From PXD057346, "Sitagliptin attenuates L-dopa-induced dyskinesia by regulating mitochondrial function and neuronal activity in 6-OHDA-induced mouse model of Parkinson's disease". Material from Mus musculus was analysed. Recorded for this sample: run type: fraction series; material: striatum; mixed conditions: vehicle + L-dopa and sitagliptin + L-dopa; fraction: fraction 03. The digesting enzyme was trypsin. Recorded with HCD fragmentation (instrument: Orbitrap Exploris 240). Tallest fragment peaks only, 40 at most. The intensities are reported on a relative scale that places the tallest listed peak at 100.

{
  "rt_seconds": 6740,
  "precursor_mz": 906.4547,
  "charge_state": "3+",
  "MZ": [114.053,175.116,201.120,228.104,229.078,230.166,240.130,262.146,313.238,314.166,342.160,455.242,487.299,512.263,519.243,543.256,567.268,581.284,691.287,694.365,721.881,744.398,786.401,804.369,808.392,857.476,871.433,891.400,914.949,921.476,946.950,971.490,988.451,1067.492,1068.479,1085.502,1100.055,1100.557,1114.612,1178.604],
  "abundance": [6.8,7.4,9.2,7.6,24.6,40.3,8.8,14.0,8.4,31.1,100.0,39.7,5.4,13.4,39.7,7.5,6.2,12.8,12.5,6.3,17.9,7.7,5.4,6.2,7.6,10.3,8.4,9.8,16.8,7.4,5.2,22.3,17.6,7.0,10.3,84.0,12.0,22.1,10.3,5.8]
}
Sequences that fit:
#1 [Acetyl]-ADLLGSILSSM[Oxidation]EK[TMT6plex]PPSLGDQESR, probability 0.99
Chemical formula: C112[13C]4H194N29[15N]O42S
Precursor mass error: -13.6 ppm
Intensity explained: 85%
Bond coverage: 16 of 22
From protein: Sperm-associated antigen 7 (Spag7, Q7TNE3)
Location: 2-24
Organism: Mus musculus
Observed mass: 2716.342 Da
Stretches of unproven order: S6-L8, S9-M11, G18-D19, Q20-E21
Ion assignments: b1 (114.053) | y1 (175.116) | int. SI (201.120) | b2 (229.078) | whole tag (230.166) | y2 (262.146) | a3 (314.166) | b3 (342.160) | b4 (455.242) | int. EK[TMT6plex] (487.299) | b5 (512.263) | y4 (519.243) | y10++ (543.256) | int. PPSLGD (567.268) | b6-H2O (581.284) | y6 (691.287) | b7-H2O (694.365) | y11++ (721.881) | y12++ (786.401) | y7 (804.369) | y8 (891.400) | y15-CH4SO++ (914.949) | y15++ (946.950) | y9 (988.451) | y10-H2O (1067.492) | y10-NH3 (1068.479) | y10 (1085.502) | b19++ (1100.055) | b19++ isotope (1100.557)